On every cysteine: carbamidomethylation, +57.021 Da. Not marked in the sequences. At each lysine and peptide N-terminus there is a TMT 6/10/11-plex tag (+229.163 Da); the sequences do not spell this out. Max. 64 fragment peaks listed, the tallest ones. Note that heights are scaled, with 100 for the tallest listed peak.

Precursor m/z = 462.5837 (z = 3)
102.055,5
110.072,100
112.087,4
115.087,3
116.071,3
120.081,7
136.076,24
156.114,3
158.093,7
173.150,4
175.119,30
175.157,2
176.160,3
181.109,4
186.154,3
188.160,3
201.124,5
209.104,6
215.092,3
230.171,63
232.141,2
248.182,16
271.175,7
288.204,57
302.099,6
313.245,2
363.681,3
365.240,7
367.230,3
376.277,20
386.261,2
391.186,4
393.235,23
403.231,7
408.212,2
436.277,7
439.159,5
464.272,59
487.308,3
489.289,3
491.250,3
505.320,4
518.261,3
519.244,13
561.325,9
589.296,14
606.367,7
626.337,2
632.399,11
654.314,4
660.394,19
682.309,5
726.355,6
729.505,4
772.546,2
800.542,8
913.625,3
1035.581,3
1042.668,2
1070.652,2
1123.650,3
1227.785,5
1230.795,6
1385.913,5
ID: YAPVHADDLR - very strong
Molecular formula: C59[13C]4H97N16[15N]O18
Theoretical neutral mass: 1384.7302 Da
Matched intensity: 72%
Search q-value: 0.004
Protein match: Solute carrier family 12 member 2 (SLC12A2, P55011)
Species: Homo sapiens
Termini: one end was not made by the enzyme
Order not fixed by the main ion series: none
Peak labels:
ion	m/z
immonium H	110.072
cleaved tag	230.171
b2+	464.272
y2+	288.204
y1+	175.119
immonium Y	136.076
b1+	393.235
b4+	660.394
y5+	589.296
a4+	632.399
b3+	561.325
a1+	365.240
y1-NH3+	158.093
a2+	436.277
y3+	403.231
y2-NH3+	271.175
internal HA	209.104
y6+	726.355
internal ADD	302.099
internal HADD	439.159
internal HA-CO	181.109
immonium R-NH3	112.087
y4+	518.261
y6++	363.681

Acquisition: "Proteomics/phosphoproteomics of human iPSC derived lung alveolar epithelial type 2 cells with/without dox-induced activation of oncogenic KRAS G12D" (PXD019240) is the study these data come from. The sample was obtained from Homo sapiens. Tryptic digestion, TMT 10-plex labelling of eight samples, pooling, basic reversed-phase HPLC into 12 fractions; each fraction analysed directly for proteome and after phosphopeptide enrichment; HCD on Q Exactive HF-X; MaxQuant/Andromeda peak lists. Recorded for this sample: strain: iPSC line with NKX2-1 GFP and SFTPC tdTomato reporters; material: iPSC-derived alveolar epithelial type 2 cells; genotype: doxycycline-inducible KRAS G12D in AAVS1; extract: whole proteome; tmt mix: doxycycline vs vehicle. The peptides come from proteins digested with trypsin. Acquisition instrument: Q Exactive HF-X. Fragment peaks have been charge-reduced to 1+ wherever their charge could be determined.